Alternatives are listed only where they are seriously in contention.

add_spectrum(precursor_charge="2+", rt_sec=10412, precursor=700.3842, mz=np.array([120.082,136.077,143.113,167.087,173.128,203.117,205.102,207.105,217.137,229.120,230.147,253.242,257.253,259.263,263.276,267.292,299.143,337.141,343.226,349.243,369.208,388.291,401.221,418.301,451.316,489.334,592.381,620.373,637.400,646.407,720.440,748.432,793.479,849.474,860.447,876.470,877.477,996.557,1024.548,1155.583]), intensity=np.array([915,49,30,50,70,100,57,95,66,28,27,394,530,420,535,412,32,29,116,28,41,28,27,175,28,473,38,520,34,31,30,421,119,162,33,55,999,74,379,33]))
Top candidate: (+304.21)-LAMQEFMIL (prob. 0.99)
Modifications: a TMTpro tag on the N-terminus | Matched intensity: 54% | Bonds covered: 7 of 8 | Peptide ends: one end was not made by the enzyme
Fragment annotation:
| m/z | ion |
|---|---|
| 418.30 | b1 |
| 489.33 | b2 |
| 620.37 | b3 |
| 748.43 | b4 |
| 877.48 | b5 |
| 1024.55 | b6 |
| 1155.58 | b7 |
| 860.45 | b5-NH3 |
| 592.38 | a3 |
| 720.44 | a4 |
| 849.47 | a5 |
| 120.08 | imm F |

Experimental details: Material from Cricetulus griseus was analysed. Recorded for this sample: run type: fraction series; strain: CHO-K1 GS; material: cells; extract: tryptic peptides, high pH reversed-phase fraction; fraction: fraction 3. The sample was digested using trypsin. Acquisition was done on timsTOF Pro.